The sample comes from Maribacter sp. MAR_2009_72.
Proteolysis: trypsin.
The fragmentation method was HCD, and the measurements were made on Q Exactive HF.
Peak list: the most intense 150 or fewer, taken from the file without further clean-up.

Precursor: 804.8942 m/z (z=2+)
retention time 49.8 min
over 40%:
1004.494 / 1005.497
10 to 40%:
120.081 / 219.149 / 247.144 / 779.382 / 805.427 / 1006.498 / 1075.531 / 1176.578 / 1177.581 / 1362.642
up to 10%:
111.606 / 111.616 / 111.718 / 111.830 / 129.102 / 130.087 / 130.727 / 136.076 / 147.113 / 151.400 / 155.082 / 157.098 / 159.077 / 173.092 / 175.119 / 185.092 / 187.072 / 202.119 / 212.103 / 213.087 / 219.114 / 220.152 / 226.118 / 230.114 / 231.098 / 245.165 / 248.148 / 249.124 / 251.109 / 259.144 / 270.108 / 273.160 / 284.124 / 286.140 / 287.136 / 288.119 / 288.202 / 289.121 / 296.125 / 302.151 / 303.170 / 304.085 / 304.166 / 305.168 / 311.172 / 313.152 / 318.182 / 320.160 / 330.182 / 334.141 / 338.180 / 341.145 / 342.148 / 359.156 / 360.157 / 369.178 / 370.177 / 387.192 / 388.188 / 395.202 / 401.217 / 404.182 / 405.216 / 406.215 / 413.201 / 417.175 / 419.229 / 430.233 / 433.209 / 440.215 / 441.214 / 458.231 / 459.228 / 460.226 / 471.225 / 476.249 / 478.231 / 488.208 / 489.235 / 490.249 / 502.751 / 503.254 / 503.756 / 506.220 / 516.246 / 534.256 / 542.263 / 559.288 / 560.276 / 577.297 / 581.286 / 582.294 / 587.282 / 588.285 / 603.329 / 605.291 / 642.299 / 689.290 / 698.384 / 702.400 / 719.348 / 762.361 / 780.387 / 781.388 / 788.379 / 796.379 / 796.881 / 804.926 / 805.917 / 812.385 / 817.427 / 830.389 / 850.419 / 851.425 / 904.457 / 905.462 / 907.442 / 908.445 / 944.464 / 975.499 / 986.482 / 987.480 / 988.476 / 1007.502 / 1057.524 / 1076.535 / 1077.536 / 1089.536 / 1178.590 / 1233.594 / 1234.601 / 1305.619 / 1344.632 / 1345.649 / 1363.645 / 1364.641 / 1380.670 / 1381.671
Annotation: 175.119 [y1]; 338.180 [y2]; 395.202 [y3]; 581.286 [y4]; 779.382 [y6]; 850.419 [y7]; 907.442 [y8]; 1004.494 [y9]; 502.751 [y9²⁺]; 1075.531 [y10]; 1176.578 [y11]; 1305.619 [y12]; 1362.642 [y13]; 247.144 [b2]; 304.166 [b3]; 433.209 [b4]; 534.256 [b5]; 605.291 [b6]; 762.361 [y6-NH3]; 986.482 [y9-H2O]; 1057.524 [y10-H2O]; 1344.632 [y13-H2O]; 516.246 [b5-H2O]; 587.282 [b6-H2O]; 812.385 [b9-H2O]; 219.149 [a2]; 405.216 [a4]; 577.297 [a6]; 796.379 [precursor-NH3²⁺]; 129.102 [int VG-CO]; 155.082 [int PG]; 157.098 [int VG]; 159.077 [int GE-CO]; 173.092 [int TA]; 187.072 [int GE]; 213.087 [int ET-H2O]; 226.118 [int APG]; 231.098 [int ET]; 270.108 [int GET-H2O]; 286.140 [int VGE]; 288.119 [int GET]; 359.156 [int GETA]; 120.081 [imm F]; 136.076 [imm Y]; 220.152 [a2 13C]; 248.148 [b2 13C]; 289.121 [int GET 13C]; 305.168 [b3 13C]; 360.157 [int GETA 13C]; 406.215 [a4 13C]; 503.254 [y9²⁺ 13C]; 503.756 [y9²⁺ 13C2]; 582.294 [y4 13C]; 588.285 [b6-H2O 13C]; 780.387 [y6 13C]; 781.388 [y6 13C2]; 796.881 [precursor-NH3²⁺ 13C]; 851.425 [y7 13C]; 908.445 [y8 13C]; 1005.497 [y9 13C]; 1006.498 [y9 13C2]; 1007.502 [y9 13C3]; 1076.535 [y10 13C]; 1077.536 [y10 13C2]; 1177.581 [y11 13C]; 1178.590 [y11 13C2]; 1363.645 [y13 13C]; 1364.641 [y13 13C2]
Likeliest peptide: FVGETAPGAPTWGYR - confident, 99%
Modified residues: none
Elemental formula: C75H105N19O21
Calculated monoisotopic mass: 1607.7732 Da
Mass error: +0.4 ppm
Explained intensity: 75%
Bond coverage: 12 of 14
Stretches of unproven order: F1-V2, P10-T11